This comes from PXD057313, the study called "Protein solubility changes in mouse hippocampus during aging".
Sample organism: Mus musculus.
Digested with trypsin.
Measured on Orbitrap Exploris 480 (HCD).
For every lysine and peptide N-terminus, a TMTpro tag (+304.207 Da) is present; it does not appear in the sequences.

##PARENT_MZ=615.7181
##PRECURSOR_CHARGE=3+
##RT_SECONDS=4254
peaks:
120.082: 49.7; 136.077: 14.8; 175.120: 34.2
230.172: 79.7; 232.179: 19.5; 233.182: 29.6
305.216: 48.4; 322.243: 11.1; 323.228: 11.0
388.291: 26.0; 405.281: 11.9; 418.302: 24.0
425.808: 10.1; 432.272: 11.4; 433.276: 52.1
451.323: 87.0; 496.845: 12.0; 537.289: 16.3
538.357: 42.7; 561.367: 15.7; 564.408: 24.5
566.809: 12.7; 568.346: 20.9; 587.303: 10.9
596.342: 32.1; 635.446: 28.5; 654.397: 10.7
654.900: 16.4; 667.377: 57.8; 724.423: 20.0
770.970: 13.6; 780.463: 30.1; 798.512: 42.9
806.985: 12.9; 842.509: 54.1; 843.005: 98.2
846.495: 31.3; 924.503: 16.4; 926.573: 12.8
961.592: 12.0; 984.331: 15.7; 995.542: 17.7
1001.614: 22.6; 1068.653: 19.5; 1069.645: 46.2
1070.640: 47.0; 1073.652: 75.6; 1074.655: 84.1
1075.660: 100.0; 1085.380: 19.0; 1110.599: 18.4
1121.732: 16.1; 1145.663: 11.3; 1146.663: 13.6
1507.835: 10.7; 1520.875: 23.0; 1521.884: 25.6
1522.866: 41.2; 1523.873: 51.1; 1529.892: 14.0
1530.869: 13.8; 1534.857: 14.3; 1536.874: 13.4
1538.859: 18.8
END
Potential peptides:
  LKAAEADSK [0.90]
Mods: only the fixed ones; Theoretical neutral mass: 1844.1189 Da; Matched intensity: 18%; Cleavages seen: 7 of 8; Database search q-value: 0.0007; Source protein: Metastasis-associated protein MTA2 (Mta2, Q9R190); Protein's organism: Mus musculus; Residues whose order the peaks leave open: A6-D7
Explained peaks: cleaved tag at 305.216 | b1+ at 418.302 | b2++ at 425.808 | y1+ at 451.323 | b4++ at 496.845 | y2+ at 538.357 | b5++ at 561.367 | b7++ at 654.397 | b7++ isotope at 654.900 | y4+ at 724.423 | y6+ at 924.503 | y7+ at 995.542 | b5+ at 1121.732